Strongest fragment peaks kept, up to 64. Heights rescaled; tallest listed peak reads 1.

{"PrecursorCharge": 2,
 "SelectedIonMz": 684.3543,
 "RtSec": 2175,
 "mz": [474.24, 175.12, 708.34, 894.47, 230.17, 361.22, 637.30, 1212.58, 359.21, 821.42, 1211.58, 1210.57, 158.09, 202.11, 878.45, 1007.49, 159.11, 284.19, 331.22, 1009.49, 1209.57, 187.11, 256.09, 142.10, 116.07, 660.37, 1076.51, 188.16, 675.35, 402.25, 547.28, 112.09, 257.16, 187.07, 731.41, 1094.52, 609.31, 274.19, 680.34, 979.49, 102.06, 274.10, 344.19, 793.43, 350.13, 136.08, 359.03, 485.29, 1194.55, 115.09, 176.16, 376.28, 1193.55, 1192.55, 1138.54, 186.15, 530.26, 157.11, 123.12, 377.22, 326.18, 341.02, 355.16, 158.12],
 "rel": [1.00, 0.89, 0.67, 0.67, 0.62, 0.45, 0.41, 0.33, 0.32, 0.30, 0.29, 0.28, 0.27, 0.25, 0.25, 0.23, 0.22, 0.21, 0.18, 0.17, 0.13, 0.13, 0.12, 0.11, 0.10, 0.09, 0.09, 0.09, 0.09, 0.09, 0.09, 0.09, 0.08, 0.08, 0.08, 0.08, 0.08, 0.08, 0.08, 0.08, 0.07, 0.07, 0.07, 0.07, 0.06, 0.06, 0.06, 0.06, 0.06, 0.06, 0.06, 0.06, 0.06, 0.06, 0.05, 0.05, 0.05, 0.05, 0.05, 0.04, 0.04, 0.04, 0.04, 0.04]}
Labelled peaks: 175.12 is y(1), 274.19 is y(2), 361.22 is y(3), 547.28 is y(5), 660.37 is y(6), 731.41 is y(7), 894.47 is y(8), 1009.49 is y(9), 359.21 is b(1), 474.24 is b(2), 637.30 is b(3), 708.34 is b(4), 821.42 is b(5), 878.45 is b(6), 1007.49 is b(7), 1094.52 is b(8), 157.11 is y(1)-H2O, 158.09 is y(1)-NH3, 257.16 is y(2)-NH3, 344.19 is y(3)-NH3, 530.26 is y(5)-NH3, 1076.51 is b(8)-H2O, 331.22 is a(1), 609.31 is a(3), 680.34 is a(4), 793.43 is a(5), 979.49 is a(7), 675.35 is precursor-H2O^2, 159.11 is int(SV-CO), 187.07 is int(GE), 187.11 is int(SV), 256.09 is int(GES-H2O), 274.10 is int(GES), 350.13 is int(DYA), 102.06 is immonium E, 112.09 is immonium R-NH3, 136.08 is immonium Y, 230.17 is tag ion
Ranked matches:
1. (+229.16)-EDYALGESVR, secure
PTMs: a TMT 6/10/11-plex tag on the N-terminus
Explained intensity: 76%
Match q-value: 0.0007
Measured neutral mass: 1366.694 Da
Order taken from the database: none

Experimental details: The sample was taken from Mus musculus. Recorded for this sample: strain: C57BL/6 background; material: tibialis anterior muscle; health: mixed: healthy and Duchenne muscular dystrophy models; time: 16 weeks of age; multiplexed genotypes: wild type, mdx, mdx52 (3 mice each); fraction: IEF fraction 20. Protein cleavage by trypsin. Mass spectrometer Q Exactive, fragmentation HCD.